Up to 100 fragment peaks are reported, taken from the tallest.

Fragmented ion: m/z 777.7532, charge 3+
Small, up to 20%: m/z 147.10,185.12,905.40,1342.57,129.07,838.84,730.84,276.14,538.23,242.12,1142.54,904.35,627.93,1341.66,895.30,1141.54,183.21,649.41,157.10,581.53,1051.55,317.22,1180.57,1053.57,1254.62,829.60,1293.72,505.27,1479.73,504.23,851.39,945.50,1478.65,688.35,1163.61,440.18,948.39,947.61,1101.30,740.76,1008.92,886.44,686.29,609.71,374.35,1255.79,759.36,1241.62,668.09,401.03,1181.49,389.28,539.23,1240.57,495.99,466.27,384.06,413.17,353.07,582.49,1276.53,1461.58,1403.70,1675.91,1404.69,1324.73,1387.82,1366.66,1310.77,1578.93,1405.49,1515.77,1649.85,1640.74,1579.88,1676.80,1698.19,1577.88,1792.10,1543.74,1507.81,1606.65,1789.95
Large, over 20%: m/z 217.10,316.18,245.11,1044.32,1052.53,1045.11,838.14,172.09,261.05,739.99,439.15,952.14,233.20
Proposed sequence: MLALIDPVHTVSLQQFVYEK [99%]
Modifications: none | Precursor error: +1.4 ppm | Share of listed intensity explained: 46% | Source protein: Importin-11 (ipo11.S, Q6NTP9) | Neutral mass: 2330.238 Da | Order taken from the database: M1-L2, S12-F16
Fragment assignments:
- 129.07: y1-H2O
- 147.10: y1
- 217.10: a2
- 245.11: b2
- 276.14: y2
- 316.18: b3
- 439.15: y3
- 440.18: y3 isotope
- 495.99: b9 2+
- 538.23: y4
- 539.23: y4 isotope
- 730.84: y12-H2O 2+
- 739.99: y12 2+
- 838.14: y14 2+
- 886.44: y15-H2O 2+
- 895.30: y15 2+
- 952.14: y16 2+
- 1044.32: y18 2+
- 1141.54: y9
- 1240.57: y10
- 1324.73: y11-NH3
- 1341.66: y11
- 1478.65: y12
- 1479.73: y12 isotope
- 1577.88: y13
- 1789.95: y15

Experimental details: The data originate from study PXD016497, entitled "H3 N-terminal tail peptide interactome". The origin of the sample is Xenopus laevis. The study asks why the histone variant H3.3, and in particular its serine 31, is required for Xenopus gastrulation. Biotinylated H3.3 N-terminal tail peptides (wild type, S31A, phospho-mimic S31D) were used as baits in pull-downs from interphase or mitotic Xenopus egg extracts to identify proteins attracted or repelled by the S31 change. The sample: material: egg extract; extract: biotinylated H3.3 N-terminal tail peptide pull-down, streptavidin beads. The protease here was trypsin. Setup: Orbitrap Fusion, HCD. Fragment masses are of low resolution, good to about 0.5 m/z.